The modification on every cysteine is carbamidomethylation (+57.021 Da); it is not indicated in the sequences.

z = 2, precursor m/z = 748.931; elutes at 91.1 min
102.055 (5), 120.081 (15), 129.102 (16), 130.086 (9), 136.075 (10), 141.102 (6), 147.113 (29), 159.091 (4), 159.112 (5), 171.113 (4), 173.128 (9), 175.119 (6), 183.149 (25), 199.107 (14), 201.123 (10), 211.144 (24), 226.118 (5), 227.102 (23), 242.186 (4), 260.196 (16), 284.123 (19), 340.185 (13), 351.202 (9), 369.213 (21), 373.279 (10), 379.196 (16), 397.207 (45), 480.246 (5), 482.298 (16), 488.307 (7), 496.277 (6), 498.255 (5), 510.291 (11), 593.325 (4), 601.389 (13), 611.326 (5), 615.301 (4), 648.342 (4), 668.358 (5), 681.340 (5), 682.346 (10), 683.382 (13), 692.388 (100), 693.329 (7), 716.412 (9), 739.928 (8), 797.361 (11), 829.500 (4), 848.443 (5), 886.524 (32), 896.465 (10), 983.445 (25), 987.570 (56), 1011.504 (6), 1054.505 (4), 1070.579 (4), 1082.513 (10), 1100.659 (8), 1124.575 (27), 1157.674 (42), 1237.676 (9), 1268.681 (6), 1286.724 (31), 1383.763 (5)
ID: LPEGLTGLDLDIIK
Assignment confidence: confident, 99%
Formula: C68H117N15O22
Species: Marchantia polymorpha
Order not shown by the fragments: none
Annotation: y13 2+ 692.388; y9 987.570; b4 397.207; y11 1157.674; y8 886.524; y12 1286.724; y1 147.113; b11 1124.575; a2 183.149; b2 211.144; int(PE) 227.102; a4 369.213; int(PEG) 284.123; a5 482.298; y1-H2O 129.102; b4-H2O 379.196; y2 260.196; int(PE-CO) 199.107; y5 601.389; y13-H2O 2+ 683.382; b3 340.185; b5 510.291; y3 373.279; b9 896.465; y6 716.412; y1-NH3 130.086; b12 1237.676; y10 1100.659; parent-H2O 2+ 739.928; y4 488.307; imm(E) 102.055; int(PEGLT) 498.255; y13 1383.763; b7 668.358; y7 829.500; b6-H2O 593.325; y2-H2O 242.186; int(GL) 171.113

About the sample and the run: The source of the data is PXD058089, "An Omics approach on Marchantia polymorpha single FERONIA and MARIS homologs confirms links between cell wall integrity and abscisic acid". Organism: Marchantia polymorpha. Proteolysis: trypsin. Spectra were recorded on Q Exactive Plus using HCD fragmentation.